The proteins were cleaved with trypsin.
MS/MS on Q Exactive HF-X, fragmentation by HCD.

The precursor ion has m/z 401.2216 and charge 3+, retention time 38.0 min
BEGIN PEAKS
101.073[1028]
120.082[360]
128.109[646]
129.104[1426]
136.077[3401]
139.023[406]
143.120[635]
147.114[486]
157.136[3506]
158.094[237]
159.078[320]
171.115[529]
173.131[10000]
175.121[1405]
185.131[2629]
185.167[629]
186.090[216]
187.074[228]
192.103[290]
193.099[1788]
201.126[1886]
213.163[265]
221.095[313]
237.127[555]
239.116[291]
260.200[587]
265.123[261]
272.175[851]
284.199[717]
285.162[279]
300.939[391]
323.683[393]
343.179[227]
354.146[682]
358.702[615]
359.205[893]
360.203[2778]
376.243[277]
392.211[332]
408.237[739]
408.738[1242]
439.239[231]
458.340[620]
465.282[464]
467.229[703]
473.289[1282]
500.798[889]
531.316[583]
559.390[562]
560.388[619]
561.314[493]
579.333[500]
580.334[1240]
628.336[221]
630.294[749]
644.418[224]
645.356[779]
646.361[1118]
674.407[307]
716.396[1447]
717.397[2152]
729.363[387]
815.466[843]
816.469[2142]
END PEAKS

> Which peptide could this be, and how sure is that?
THDIYVIGGAR 99%

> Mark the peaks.
136.077 → immonium Y
158.094 → y1-NH3
175.121 → y1
239.116 → b2
343.179 → y4-NH3
354.146 → b3
360.203 → y4
467.229 → b4
473.289 → y5
630.294 → b5
729.363 → b6

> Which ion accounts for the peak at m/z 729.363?
Assignment for m/z 729.363: b6, i.e. the first 6 residues (THDIYV), charge 1+.

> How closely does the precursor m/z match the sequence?
The calculated m/z is 401.2157, so the error is +14.8 ppm.

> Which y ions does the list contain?
y1, y4 and y5.

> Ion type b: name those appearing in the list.
b2, b3, b4, b5 and b6.